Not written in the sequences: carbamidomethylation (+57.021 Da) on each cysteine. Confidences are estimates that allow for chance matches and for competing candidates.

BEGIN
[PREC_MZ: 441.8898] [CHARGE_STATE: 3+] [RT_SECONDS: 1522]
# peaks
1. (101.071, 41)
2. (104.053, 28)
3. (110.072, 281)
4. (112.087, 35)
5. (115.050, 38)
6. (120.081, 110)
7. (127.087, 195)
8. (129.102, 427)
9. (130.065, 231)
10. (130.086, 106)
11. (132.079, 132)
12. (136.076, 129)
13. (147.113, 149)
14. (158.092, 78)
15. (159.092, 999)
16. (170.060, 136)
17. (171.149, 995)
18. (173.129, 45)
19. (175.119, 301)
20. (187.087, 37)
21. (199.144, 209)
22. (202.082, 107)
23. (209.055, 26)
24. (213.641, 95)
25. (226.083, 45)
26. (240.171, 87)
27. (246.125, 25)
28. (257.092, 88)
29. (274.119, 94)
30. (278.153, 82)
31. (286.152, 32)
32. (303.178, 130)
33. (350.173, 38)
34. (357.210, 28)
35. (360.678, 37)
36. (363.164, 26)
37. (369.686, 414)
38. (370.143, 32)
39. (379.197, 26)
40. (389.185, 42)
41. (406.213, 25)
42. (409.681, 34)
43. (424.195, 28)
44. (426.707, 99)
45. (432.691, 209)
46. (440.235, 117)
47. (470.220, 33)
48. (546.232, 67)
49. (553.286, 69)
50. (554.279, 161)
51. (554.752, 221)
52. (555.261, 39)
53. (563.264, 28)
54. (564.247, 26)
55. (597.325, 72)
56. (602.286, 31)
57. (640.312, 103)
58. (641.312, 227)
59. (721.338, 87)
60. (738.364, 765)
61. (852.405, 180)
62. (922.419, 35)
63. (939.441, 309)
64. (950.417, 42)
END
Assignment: VVWSNPSNHGAR (near certain, 99%)
Mods: none
Theoretical neutral mass: 1322.6480 Da
Backbone bonds with an ion: 9 of 11
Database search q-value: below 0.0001
Measured neutral mass: 1322.648 Da
Identified fragments:
110.072,H immonium
112.087,R-NH3 immonium
158.092,y1-NH3
159.092,W immonium
171.149,a2
175.119,y1
199.144,b2
202.082,internal-SN
246.125,internal-WS-CO
274.119,internal-WS
286.152,y3-NH3
303.178,y3
360.678,y7-H2O 2+
369.686,y7 2+
426.707,y8 2+
440.235,y4
470.220,y9 2+
554.279,y5
554.752,y10-NH3 2+
563.264,y10 2+
641.312,y6
721.338,y7-NH3
738.364,y7
852.405,y8
922.419,y9-NH3
939.441,y9

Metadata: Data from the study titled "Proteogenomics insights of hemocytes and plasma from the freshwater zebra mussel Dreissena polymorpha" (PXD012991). Species sampled: Dreissena polymorpha. The peptides result from digestion with trypsin. Spectrometer: Q Exactive.